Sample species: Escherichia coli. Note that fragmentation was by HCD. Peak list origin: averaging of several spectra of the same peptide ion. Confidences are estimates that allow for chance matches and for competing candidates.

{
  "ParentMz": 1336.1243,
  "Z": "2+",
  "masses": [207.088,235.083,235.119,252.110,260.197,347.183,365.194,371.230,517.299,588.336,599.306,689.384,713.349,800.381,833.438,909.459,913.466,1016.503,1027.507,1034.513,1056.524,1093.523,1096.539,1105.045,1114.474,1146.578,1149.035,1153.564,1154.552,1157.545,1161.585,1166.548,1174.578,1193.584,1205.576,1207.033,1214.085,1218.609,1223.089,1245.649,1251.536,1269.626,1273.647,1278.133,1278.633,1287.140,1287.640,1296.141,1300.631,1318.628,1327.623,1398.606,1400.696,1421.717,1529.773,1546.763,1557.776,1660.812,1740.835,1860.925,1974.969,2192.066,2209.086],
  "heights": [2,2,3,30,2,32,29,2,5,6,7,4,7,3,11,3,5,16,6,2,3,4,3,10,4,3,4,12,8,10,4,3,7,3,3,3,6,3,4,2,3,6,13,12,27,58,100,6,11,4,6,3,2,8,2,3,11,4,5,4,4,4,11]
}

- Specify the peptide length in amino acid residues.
  24 amino acid residues.

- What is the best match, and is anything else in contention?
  {"HNLPHNSLNFVFHGGS(+79.97)GSTAQEIK": "98%"}

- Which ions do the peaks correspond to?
  235.083 b2-NH3
235.119 internal-PH
252.110 b2
260.197 y2
347.183 b3-H2O
365.194 b3
371.230 y3-H2O
517.299 y4
588.336 y5
599.306 b5
689.384 y6
713.349 b6
800.381 b7
833.438 y8
913.466 b8
1016.503 y11-H3PO4
1027.507 b9
1056.524 y20-H3PO4(2+)
1105.045 y21-H3PO4(2+)
1114.474 y11
1146.578 a10
1153.564 y12-H3PO4
1154.552 y12-H3PO4 M+1
1157.545 b10-NH3
1161.585 y22-H3PO4(2+)
1174.578 b10
1214.085 b23-H3PO4(2+)
1218.609 y23-H3PO4(2+)
1245.649 a11
1251.536 y12
1273.647 b11
1287.140 precursor-H3PO4(2+)
1287.640 precursor-H3PO4(2+) M+1
1300.631 y13-H3PO4
1327.623 precursor-NH3(2+)
1398.606 y13
1529.773 a13
1546.763 y15-H3PO4
1557.776 b13
1660.812 y16-H3PO4
1740.835 b16-H3PO4
1860.925 y18-H3PO4
1974.969 y19-H3PO4
2209.086 y21-H3PO4

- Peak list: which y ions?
  y2, y4, y5, y6, y8, y11, y12 and y13.